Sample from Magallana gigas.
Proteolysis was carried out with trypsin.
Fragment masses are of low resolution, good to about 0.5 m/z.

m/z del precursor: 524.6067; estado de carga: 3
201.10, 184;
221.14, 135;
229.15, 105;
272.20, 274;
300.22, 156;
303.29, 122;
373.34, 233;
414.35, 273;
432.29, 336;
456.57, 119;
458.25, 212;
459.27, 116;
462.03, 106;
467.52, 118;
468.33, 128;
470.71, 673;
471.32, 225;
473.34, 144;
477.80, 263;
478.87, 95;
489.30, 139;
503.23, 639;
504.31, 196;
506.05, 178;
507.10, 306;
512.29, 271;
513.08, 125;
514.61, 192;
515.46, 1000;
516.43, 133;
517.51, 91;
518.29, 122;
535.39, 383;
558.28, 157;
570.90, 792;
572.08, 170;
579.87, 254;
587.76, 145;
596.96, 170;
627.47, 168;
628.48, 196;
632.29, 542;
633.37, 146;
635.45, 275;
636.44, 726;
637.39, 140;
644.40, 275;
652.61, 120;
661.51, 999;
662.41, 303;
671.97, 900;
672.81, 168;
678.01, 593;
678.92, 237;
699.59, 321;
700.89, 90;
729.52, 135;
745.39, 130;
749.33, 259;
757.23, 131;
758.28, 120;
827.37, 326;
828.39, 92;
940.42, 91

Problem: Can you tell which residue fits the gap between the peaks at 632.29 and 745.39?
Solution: The observed gap, 113.10, agrees with the residue mass of leucine or isoleucine (L/I), 113.08.

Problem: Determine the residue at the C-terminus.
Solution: Arginine, symbol R.

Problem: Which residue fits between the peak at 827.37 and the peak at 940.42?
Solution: The separation is 113.05, consistent with leucine or isoleucine (L/I) at residue mass 113.08.

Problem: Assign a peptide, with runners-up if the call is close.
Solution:
  IRDLEAELEAEQR: 0.99

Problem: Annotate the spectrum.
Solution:
* 303.29 = y2
* 373.34 = y6^2
* 414.35 = b7^2
* 432.29 = y3
* 470.71 = b8^2
* 473.34 = y8^2
* 503.23 = y4
* 504.31 = y4 isotope
* 535.39 = b9^2
* 570.90 = b10^2
* 627.47 = b5
* 632.29 = y5
* 633.37 = y5 isotope
* 635.45 = b11^2
* 699.59 = b12^2
* 745.39 = y6
* 827.37 = b7
* 828.39 = b7 isotope
* 940.42 = b8

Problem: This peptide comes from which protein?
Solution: Paramyosin (A0A8W8KVL6), residues 65 to 77.

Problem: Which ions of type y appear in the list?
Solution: y2, y3, y4, y5, y6 and y8.